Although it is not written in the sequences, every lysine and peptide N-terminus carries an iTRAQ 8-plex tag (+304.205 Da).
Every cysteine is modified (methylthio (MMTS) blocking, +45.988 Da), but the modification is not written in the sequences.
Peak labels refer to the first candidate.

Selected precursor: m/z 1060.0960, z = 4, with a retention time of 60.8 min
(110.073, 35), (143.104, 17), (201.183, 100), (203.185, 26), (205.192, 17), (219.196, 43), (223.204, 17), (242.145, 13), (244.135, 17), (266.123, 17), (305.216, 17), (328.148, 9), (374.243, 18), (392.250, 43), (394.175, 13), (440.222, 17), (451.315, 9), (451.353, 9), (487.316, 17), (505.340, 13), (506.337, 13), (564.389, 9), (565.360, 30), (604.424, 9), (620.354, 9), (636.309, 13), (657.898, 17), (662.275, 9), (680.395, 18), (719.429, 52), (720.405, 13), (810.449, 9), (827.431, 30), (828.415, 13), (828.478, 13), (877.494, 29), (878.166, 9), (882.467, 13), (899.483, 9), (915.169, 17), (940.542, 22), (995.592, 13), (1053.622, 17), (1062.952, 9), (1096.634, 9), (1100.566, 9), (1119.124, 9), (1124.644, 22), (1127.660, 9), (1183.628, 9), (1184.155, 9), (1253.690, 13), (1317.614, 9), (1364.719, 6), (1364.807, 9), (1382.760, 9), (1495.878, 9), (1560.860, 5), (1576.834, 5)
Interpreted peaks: y1 +K at 451.315 | y2 +N at 565.360 | y3 +D at 680.395 | y5 +IF at 940.542 | y6 +L at 1053.622 | y7 +A at 1124.644 | y8 +E at 1253.690 | b1 +S at 392.250 | b4 +IVD at 719.429 | b6++ +YK at 657.898 | b10++ at 877.494 | b14++ at 1119.124 | b18+++ at 915.169 | y9-NH3 at 1364.719 | b2-H2O at 487.316 | internal-LIF at 374.243 | immonium H at 110.073
ID: SIVDYKPNLDLLEQQHQLIQEALIFDNK
Confidence: fairly high
Elemental formula: C171[13C]21H310N47[15N]3O56
Monoisotopic mass: 4236.3562 Da
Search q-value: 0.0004
Organism: Homo sapiens
Precursor neutral mass: 4236.355 Da
Stretches of unproven order: I2-D4, Y5-K6, P7-D10, L11-Q14, Q15-L18, I19-Q20, I24-F25

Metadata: The analysed material came from Homo sapiens. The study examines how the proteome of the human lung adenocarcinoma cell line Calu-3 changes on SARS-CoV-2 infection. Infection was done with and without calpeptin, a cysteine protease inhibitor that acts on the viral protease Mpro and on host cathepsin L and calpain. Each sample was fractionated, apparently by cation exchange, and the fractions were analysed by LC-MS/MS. Recorded for this sample: strain: Calu-3; material: cells. Digestion was done with trypsin. Acquisition instrument: TripleTOF 5600.